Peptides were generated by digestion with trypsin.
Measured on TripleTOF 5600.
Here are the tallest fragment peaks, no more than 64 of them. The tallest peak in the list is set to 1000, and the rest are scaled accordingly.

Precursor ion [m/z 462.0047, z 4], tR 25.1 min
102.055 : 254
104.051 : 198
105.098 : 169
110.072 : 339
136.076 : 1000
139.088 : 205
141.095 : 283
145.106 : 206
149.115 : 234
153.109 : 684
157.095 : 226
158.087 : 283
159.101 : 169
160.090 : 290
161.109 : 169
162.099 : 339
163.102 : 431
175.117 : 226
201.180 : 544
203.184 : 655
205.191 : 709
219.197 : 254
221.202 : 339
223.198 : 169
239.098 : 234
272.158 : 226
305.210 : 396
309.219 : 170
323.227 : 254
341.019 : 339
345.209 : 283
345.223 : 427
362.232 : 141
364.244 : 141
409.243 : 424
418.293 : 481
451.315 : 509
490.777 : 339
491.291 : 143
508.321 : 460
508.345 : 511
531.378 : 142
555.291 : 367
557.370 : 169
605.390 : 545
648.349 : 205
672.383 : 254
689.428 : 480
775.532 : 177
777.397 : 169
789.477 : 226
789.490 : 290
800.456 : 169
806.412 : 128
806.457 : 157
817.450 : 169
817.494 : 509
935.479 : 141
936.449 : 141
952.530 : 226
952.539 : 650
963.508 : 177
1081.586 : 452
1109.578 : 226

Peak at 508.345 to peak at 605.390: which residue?
Delta = 97.045; match: proline (P) (residue mass 97.053).

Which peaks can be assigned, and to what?
451.315 [y1 +K(itraq8)], 508.345 [y2 +G], 605.390 [y3 +P], 418.293 [b1 +(itraq8)-I], 689.428 [b3 +RD], 345.223 [b3++], 817.494 [b4 +Q], 409.243 [b4++], 490.777 [b5++ +Y], 1109.578 [b6 +E], 555.291 [b6++], 557.370 [b2-NH3], 800.456 [b4-NH3], 963.508 [b5-NH3], 789.490 [a4], 1081.586 [a6], 102.055 [immonium E], 104.051 [immonium M], 136.076 [immonium Y], 305.210 [cleaved tag]

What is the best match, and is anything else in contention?
1) (itraq8)-IRDQYEMPGK(itraq8) | 99%